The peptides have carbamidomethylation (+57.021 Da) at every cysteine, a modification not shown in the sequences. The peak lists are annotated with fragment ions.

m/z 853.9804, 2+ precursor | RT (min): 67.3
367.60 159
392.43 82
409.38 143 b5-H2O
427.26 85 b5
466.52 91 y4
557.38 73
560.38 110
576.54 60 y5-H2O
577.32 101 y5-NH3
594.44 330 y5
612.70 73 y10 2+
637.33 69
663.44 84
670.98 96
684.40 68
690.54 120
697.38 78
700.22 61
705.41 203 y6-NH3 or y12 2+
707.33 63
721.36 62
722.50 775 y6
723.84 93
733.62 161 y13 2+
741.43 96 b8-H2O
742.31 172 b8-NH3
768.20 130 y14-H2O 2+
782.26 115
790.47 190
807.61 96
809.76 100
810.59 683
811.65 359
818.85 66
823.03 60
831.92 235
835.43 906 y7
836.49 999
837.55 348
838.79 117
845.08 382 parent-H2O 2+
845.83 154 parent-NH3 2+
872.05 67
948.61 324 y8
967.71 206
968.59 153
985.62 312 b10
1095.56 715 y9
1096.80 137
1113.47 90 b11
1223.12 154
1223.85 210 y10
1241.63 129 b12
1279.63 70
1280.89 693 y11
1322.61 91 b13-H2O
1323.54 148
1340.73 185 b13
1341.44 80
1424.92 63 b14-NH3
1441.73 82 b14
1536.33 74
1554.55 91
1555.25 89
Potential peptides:
#1 GPSGQGQFLIQQVTLK(+6)	0.99
Modifications: a heavy SILAC label on K16
Precursor error: +0.2 ppm
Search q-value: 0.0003
Protein match: Mannosyl-oligosaccharide glucosidase (Mogs, Q80UM7)
Location: 309-324
Organism: Mus musculus
Order taken from the database: G1-S3, G4-Q5, L15-K16

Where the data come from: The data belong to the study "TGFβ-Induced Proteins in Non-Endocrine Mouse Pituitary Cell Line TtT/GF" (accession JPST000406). Species: Mus musculus. The study asks which proteins are induced by TGFβ in the mouse pituitary cell line TtT/GF, which has folliculostellate and pericyte-like properties. SILAC was used: vehicle-treated cells in light medium were mixed with heavy-labelled cells treated with TGFβ or with the TGFβ receptor I inhibitor SB431542, in three experiments, with fractionated samples measured twice. Proteins were proteolysed with trypsin. Analysis was carried out on LTQ Orbitrap. Fragment tolerance: 0.5 m/z.